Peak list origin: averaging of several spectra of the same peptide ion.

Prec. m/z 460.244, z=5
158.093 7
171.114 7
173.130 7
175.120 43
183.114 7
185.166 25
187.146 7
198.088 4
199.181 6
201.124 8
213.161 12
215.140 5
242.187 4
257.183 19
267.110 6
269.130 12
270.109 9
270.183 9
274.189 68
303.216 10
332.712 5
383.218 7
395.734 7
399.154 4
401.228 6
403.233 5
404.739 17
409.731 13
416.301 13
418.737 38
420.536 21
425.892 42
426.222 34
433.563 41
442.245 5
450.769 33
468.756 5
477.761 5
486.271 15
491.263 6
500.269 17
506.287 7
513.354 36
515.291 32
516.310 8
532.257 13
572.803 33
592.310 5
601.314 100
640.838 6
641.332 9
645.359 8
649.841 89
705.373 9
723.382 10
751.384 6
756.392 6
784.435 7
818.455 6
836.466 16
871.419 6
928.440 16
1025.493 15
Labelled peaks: y1-NH3 = 158.09 | internal-IG = 171.11 | y1 = 175.12 | b2 = 242.19 | internal-HE = 267.11 | internal-PGD = 270.11 | y2 = 274.19 | b7 2+ = 383.22 | internal-PGDE = 399.15 | y3 = 403.23 | b8-H2O 2+ = 409.73 | b8 2+ = 418.74 | y11 3+ = 433.56 | y7 2+ = 450.77 | b4-NH3 = 491.26 | b9 2+ = 500.27 | y8-H2O 2+ = 506.29 | y8 2+ = 515.29 | y9 2+ = 572.80 | y10-H2O 2+ = 592.31 | y10 2+ = 601.31 | y11-H2O 2+ = 640.84 | y11-NH3 2+ = 641.33 | y5 = 645.36 | y11 2+ = 649.84 | y6-NH3 = 784.44 | b8-H2O = 818.46 | b8 = 836.47
Assignment: IKHEIGSAYPGDEVREIEVR
Estimated probability: 0.99
Lower-ranked matches: none
Mods: none
Calculated monoisotopic mass: 2296.1812 Da
Explained intensity: 59%
Cleavages seen: 12 of 19

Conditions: Sample organism: Escherichia coli. Ions fragmented via HCD.